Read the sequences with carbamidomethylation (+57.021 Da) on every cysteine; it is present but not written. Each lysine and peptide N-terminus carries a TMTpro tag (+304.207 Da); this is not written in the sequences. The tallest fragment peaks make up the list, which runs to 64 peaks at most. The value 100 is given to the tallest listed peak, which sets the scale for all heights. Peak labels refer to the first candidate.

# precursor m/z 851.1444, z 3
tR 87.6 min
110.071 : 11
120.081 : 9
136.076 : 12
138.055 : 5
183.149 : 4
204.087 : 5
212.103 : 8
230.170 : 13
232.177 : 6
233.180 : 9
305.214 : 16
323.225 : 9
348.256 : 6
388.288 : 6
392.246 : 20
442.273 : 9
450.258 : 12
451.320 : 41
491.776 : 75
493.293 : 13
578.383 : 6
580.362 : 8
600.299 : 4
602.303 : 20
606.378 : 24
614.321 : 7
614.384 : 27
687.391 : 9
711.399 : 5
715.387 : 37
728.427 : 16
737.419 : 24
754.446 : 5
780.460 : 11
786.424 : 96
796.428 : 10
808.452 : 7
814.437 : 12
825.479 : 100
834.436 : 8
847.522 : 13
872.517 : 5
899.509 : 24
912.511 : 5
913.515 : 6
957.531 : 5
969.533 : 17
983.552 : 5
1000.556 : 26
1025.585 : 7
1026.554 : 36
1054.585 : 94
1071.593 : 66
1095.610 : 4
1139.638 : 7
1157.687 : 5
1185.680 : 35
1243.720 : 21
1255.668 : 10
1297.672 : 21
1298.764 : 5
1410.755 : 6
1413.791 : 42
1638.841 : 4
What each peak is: H immonium = 110.071; Y immonium = 136.076; int PN = 212.103; intact tag = 305.214; b1 = 442.273; b5++ = 450.258; y1 = 451.320; b6-H2O++ = 491.776; b2 = 602.303; y2 = 614.384; a3 = 687.391; y3-NH3 = 711.399; b3 = 715.387; y3 = 728.427; b4 = 786.424; y4-NH3 = 808.452; y4 = 825.479; b5 = 899.509; y5 = 912.511; y6 = 969.533; b6 = 1000.556; y7 = 1026.554; b7 = 1071.593; y8 = 1139.638
Possible identities:
1. HCLALTALLDLGGSPNYK (confidence 99%)
Mass error: -0.5 ppm
Cleavages seen: 15 of 17
Observed mass: 2550.411 Da
Order not fixed by the main ion series: L8-D10

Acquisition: The sample was sourced from Rattus norvegicus. Sample conditions: material: hippocampus; time: aged (70 weeks old at start); tmt mix: ethanol gavage and water gavage rats; fraction: 19. Proteins were digested with trypsin. Spectra were acquired on Q Exactive HF.